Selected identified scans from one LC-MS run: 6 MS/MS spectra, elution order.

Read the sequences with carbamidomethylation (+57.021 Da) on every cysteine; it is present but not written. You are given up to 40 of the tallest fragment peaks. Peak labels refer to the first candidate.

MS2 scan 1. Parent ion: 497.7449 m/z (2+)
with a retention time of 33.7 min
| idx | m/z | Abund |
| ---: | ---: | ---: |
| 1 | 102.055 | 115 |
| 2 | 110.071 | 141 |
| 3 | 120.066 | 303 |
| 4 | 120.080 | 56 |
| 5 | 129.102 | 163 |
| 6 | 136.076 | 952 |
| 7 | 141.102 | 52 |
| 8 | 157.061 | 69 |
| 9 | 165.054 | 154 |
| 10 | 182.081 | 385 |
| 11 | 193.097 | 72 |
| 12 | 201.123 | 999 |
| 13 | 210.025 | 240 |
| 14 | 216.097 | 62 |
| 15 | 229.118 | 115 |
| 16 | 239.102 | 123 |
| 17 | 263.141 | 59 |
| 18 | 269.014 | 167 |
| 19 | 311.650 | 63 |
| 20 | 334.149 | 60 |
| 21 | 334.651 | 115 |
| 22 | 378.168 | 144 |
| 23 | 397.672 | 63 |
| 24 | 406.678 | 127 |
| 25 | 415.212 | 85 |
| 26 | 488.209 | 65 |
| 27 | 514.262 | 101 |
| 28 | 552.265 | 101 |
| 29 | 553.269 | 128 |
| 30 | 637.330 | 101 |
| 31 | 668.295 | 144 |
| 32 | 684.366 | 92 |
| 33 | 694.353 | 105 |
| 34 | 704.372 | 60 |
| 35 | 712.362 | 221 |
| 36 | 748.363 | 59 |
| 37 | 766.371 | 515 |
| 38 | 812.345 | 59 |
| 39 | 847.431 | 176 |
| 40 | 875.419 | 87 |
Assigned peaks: y1 at 182.081; y5 at 637.330; y6 at 766.371; b2 at 229.118; b4 at 514.262; b6 at 684.366; y6-H2O at 748.363; b5-H2O at 553.269; a2 at 201.123; imm(E) at 102.055; imm(Y) at 136.076
Top hit: VEERGLEY
Confidence: fairly high, 95%
Monoisotopic mass: 993.4767 Da
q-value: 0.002
Protein match: Rho GTPase-activating protein 21 (ARHGAP21, Q5T5U3)
Position in protein: 1172-1179
Protein's organism: Homo sapiens
Order not shown by the fragments: V1-E2, G5-L6

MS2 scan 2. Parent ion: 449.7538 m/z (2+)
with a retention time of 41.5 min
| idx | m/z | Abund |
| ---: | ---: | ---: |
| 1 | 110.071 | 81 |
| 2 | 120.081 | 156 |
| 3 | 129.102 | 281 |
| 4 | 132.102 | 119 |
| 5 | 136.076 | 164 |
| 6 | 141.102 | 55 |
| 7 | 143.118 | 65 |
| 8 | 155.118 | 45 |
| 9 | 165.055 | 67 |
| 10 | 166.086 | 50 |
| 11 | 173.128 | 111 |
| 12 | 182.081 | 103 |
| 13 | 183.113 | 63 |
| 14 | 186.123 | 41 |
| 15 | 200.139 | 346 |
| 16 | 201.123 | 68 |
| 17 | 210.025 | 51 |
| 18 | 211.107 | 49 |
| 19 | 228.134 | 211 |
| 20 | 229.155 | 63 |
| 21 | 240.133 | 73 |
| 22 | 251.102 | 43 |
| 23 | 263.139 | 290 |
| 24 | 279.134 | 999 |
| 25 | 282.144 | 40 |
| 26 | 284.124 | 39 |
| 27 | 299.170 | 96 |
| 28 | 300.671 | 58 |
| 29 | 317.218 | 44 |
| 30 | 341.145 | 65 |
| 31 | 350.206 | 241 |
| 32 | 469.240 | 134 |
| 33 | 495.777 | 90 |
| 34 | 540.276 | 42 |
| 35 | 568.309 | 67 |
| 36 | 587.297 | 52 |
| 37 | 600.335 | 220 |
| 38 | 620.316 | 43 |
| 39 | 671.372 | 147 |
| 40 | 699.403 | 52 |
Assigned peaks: y1 at 132.102; y3 at 317.218; y6 at 600.335; y6^2 at 300.671; y7 at 671.372; b2 at 228.134; b3 at 299.170; b2-NH3 at 211.107; b3-NH3 at 282.144; a2 at 200.139; APA internal at 240.133; PAD internal at 284.124; PADG internal at 341.145; PADGK internal at 469.240
Top hit: NLAPADGKL
Confidence: fairly high, 90%
Monoisotopic mass: 897.4920 Da
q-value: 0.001
Protein match: EH domain-containing protein 2 (EHD2, Q9NZN4)
Position in protein: 459-467
Protein's organism: Homo sapiens
Order not shown by the fragments: N1-L2, P4-D6, G7-K8

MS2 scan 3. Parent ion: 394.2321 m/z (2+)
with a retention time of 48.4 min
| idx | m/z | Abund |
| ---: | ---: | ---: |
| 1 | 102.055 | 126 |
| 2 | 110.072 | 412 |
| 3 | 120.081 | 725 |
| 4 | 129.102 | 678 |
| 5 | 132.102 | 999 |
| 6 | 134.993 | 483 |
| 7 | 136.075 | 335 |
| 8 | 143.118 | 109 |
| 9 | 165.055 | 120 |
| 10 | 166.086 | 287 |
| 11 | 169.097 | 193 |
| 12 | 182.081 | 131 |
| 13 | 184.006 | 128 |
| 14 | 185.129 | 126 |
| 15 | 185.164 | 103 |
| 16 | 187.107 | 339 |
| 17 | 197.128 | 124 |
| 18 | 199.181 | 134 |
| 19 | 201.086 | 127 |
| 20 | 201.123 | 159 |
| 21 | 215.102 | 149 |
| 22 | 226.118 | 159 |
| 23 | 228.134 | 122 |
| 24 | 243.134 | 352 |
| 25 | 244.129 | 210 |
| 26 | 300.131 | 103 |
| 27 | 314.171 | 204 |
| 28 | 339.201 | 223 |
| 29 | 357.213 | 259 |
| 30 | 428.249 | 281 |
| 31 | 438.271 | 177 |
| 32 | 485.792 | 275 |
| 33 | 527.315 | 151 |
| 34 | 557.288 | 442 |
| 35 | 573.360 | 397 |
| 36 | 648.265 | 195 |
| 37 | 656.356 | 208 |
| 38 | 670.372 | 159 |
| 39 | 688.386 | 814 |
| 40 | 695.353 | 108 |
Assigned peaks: y1 at 132.102; y5 at 573.360; y6 at 688.386; b2 at 215.102; b5 at 527.315; b6 at 656.356; y2-H2O at 243.134; y3-H2O at 314.171; y6-H2O at 670.372; b4-H2O at 438.271; a2 at 187.107; DKL internal at 357.213; DKLA internal at 428.249; imm(E) at 102.055
Top hit: VDKLAEL
Confidence: fairly high, 85%
Monoisotopic mass: 786.4487 Da
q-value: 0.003
Protein match: Heat shock 70 kDa protein 4 (HSPA4, P34932)
Position in protein: 672-678
Protein's organism: Homo sapiens
Order not shown by the fragments: K3-A5

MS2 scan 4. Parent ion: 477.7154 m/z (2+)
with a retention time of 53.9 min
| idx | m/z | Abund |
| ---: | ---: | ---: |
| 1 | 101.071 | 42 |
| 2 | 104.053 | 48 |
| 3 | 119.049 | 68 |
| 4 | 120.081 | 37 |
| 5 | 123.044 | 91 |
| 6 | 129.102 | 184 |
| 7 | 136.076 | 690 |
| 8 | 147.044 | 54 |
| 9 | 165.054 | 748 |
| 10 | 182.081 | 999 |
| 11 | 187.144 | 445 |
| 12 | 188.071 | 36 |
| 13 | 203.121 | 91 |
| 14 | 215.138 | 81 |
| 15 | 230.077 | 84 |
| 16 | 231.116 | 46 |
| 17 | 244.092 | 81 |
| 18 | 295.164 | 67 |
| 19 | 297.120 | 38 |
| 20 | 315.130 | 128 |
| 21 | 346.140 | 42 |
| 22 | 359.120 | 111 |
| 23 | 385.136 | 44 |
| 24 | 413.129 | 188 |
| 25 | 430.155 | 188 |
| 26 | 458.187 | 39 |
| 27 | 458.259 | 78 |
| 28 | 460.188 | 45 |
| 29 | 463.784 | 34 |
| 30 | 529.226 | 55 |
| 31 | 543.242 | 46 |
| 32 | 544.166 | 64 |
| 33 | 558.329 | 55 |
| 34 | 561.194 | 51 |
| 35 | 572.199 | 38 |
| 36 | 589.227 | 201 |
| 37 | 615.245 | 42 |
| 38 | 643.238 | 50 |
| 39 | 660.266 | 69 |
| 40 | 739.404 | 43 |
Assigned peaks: y1 at 182.081; y2 at 295.164; b2 at 231.116; b3 at 346.140; b4 at 460.188; b5 at 589.227; b6 at 660.266; b5-NH3 at 572.199; b6-NH3 at 643.238; a2 at 203.121; DN internal at 230.077; NE internal at 244.092; NEA-H2O internal at 297.120; NEA internal at 315.130; DNE internal at 359.120; DNEA internal at 430.155; VDNE internal at 458.187; imm(M) at 104.053; imm(Y) at 136.076
Top hit: MVDNEAIY
Confidence: high, 98%
Monoisotopic mass: 953.4164 Da
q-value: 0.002
Order not shown by the fragments: M1-V2

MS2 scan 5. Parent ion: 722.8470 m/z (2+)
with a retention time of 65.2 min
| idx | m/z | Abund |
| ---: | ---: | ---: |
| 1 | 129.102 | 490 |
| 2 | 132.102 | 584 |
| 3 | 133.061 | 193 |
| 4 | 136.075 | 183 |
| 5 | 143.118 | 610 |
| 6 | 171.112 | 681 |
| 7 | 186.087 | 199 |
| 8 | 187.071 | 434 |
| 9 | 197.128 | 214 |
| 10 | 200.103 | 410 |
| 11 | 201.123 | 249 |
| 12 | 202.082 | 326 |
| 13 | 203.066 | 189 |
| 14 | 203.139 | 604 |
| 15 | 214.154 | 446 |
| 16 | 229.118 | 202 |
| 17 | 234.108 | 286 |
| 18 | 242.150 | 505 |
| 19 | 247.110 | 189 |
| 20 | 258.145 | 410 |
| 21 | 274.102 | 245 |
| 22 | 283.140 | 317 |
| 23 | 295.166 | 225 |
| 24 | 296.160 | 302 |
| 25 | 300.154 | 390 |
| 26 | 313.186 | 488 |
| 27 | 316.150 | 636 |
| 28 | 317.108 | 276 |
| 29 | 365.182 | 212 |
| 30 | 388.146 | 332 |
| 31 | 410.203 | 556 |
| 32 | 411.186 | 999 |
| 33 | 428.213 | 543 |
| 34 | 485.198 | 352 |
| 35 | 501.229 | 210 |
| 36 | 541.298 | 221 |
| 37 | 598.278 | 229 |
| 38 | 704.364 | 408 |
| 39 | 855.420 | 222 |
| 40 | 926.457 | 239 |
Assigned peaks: y1 at 132.102; y2 at 203.139; b2 at 171.112; b3 at 258.145; b9 at 855.420; b10 at 926.457; y3-H2O at 300.154; y5-H2O at 501.229; a2 at 143.118; SDA internal at 274.102; PAN internal at 283.140; SDL internal at 316.150; NSD internal at 317.108; ANSD internal at 388.146; PANSD internal at 485.198; PANSDL internal at 598.278
Top hit: AVSPANSDLANSDAL
Confidence: fairly high, 90%
Monoisotopic mass: 1443.6842 Da
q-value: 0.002
Protein match: Dynamin-1 (DNM1, Q05193)
Position in protein: 173-187
Protein's organism: Homo sapiens
Order not shown by the fragments: A1-V2, P4-L9, N11-D13

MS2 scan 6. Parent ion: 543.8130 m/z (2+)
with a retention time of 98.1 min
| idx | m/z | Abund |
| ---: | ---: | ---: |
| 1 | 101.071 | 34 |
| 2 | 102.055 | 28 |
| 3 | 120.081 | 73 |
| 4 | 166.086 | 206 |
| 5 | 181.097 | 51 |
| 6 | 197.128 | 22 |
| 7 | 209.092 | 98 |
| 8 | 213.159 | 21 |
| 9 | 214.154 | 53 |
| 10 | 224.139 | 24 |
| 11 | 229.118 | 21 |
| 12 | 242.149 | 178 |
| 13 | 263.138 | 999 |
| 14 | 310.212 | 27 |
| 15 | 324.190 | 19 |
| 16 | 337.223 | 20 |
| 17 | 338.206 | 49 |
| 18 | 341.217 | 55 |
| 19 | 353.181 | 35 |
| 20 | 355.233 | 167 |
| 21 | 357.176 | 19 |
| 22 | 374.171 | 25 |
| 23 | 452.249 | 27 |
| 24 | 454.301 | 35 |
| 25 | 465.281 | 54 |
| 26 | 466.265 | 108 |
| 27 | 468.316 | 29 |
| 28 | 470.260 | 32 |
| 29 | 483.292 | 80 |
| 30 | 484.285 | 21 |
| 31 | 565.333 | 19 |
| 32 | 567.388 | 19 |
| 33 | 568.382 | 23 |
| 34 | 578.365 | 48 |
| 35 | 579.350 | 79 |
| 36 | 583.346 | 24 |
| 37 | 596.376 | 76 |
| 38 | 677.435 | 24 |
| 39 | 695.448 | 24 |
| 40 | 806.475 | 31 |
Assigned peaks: y1 at 166.086; y2 at 263.138; b2 at 242.149; b3 at 355.233; b4 at 483.292; b5 at 596.376; b6 at 695.448; y3-H2O at 374.171; b2-H2O at 224.139; b3-H2O at 337.223; b3-NH3 at 338.206; b4-H2O at 465.281; b4-NH3 at 466.265; b5-H2O at 578.365; b5-NH3 at 579.350; b6-H2O at 677.435; b7-H2O at 806.475; a1 at 101.071; a2 at 214.154; a5 at 568.382; LV internal at 213.159; VE internal at 229.118; QLV internal at 341.217; LQLV internal at 454.301; LLQL internal at 468.316; QLVE internal at 470.260; imm(E) at 102.055; imm(F) at 120.081
Top hit: QLLQLVEPF
Confidence: high, 99%
Monoisotopic mass: 1085.6121 Da
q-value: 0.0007
Protein match: Matrin-3 (MATR3, P43243)
Position in protein: 414-422
Protein's organism: Homo sapiens
Order not shown by the fragments: Q1-L2

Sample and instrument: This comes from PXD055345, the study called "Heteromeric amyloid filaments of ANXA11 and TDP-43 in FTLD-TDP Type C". Sample organism: Homo sapiens. Sample conditions: material: prefrontal cortex, sarkosyl-insoluble filament extract; clinical group: FTLD-TDP type C; extract: sarkosyl-insoluble, chymotrypsin digest; fraction: 1. Cleaved with chymotrypsin. Instrument = Q Exactive Plus; fragmentation = HCD.